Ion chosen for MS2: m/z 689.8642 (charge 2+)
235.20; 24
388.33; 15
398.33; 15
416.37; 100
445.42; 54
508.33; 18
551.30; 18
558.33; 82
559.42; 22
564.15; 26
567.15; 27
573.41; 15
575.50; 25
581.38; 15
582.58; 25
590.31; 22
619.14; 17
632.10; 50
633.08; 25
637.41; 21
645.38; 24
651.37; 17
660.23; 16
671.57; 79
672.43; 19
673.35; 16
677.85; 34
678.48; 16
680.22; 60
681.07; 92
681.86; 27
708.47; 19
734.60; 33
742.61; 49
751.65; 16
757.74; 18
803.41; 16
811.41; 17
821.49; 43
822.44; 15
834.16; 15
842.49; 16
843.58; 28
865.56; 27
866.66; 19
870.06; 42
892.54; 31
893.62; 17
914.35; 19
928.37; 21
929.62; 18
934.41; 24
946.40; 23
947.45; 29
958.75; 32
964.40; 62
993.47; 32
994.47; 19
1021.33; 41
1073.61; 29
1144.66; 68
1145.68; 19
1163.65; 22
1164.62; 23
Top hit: AYADDTAIIGGIAK
Estimated confidence: almost certain
Not ruled out: nothing close
Modified residues: none | Chemical formula: C61H99N15O21 | Precursor mass error: -0.1 ppm | Matched intensity: 40% | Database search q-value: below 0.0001 | Order not fixed by the main ion series: A1-Y2, G11-K14
Fragment assignments: 235.20 b2; 388.33 y4; 445.42 y5; 508.33 a5; 558.33 y6; 559.42 y6 isotope; 637.41 b6; 671.57 y7; 672.43 y7 isotope; 681.07 p-H2O++; 708.47 b7; 742.61 y8; 803.41 b8-H2O; 821.49 b8; 822.44 b8 isotope; 843.58 y9; 934.41 b9; 958.75 y10; 1073.61 y11; 1144.66 y12; 1145.68 y12 isotope

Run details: The study covers Bathymodiolus thermophilus and Bathymodiolus azoricus. Sample conditions: material: gill tissue. Digest: trypsin. Expect fragment mass errors of up to 0.5 m/z.